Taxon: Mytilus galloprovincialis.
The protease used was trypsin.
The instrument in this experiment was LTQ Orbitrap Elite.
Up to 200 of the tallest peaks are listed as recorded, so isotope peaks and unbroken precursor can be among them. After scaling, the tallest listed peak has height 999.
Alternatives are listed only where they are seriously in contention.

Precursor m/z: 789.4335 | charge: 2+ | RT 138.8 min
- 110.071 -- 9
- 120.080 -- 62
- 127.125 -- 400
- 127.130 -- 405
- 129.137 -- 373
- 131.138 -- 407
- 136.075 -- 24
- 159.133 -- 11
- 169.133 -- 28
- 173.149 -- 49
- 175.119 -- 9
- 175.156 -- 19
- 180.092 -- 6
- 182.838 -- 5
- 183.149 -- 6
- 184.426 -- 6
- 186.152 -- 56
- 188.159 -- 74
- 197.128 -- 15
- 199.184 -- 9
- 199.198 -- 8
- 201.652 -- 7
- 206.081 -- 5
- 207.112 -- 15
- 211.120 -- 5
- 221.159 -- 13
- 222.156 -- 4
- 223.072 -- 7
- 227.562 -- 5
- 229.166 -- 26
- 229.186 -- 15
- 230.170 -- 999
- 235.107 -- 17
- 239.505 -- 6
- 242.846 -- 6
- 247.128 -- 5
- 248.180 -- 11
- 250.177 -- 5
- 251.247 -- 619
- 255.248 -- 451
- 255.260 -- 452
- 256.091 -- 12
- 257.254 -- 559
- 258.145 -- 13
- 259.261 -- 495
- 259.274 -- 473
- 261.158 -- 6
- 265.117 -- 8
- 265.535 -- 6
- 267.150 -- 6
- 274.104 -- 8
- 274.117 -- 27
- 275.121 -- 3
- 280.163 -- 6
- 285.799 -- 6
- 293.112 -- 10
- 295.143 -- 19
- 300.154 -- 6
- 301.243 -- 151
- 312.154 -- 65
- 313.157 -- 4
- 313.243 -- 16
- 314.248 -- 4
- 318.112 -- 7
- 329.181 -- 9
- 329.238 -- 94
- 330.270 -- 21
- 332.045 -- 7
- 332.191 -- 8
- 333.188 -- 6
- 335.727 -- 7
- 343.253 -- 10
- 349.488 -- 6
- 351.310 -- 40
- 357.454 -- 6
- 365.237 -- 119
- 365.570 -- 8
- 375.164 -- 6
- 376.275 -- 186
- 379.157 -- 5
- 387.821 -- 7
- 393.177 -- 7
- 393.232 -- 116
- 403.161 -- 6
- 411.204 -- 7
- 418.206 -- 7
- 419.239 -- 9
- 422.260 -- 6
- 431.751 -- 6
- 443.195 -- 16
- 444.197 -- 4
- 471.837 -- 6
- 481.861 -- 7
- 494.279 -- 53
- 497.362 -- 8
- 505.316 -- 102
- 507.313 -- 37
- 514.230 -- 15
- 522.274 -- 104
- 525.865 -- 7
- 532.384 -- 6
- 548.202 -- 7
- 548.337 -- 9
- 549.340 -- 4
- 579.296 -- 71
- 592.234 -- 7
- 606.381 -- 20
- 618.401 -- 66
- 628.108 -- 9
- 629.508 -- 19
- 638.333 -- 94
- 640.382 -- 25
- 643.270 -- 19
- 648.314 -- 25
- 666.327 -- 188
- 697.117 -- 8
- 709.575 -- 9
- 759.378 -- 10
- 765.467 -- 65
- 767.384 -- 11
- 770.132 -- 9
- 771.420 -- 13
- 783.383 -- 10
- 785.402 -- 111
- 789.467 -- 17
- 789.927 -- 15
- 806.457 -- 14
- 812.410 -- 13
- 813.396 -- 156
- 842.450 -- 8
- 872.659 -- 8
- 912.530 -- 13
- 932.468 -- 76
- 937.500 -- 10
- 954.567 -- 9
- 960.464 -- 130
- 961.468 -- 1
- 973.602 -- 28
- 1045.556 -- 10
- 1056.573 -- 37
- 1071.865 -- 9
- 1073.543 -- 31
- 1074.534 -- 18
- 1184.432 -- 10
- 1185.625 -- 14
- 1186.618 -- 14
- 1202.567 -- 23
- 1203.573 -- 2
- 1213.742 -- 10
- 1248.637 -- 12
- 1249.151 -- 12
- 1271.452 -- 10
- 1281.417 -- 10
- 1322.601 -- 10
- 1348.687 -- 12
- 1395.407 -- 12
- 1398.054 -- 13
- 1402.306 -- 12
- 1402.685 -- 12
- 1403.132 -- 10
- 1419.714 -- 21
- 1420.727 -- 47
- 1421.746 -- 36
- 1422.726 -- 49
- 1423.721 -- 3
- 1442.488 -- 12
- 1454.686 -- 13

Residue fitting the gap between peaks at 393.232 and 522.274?
Difference 129.042, in line with glutamate (E) (residue mass 129.043).

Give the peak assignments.
230.170 intact tag
131.138 reporter ion
127.130 reporter ion
127.125 reporter ion
129.137 reporter ion
666.327 b4+
376.275 y1+
813.396 b5+
960.464 b6+
365.237 a1+
393.232 b1+
785.402 a5+
522.274 b2+
505.316 y2+
638.333 a4+
932.468 a6+
579.296 b3+
618.401 y3+
765.467 y4+
120.080 immonium F
494.279 a2+
1073.543 b7+
648.314 b4-H2O+
136.075 immonium Y
1186.618 y8+ 13C
1185.625 y8+
912.530 y5+
256.091 internal EGS-H2O
1045.556 a7+
274.104 internal EGS
961.468 b6+ 13C

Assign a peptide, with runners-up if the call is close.
[+229.1629]-YEGSFFLEK[+229.1629]
Match confidence: confident

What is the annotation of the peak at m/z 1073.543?
m/z 1073.543 is identified as b7+, representing the first 7 residues (YEGSFFL), charge 1+.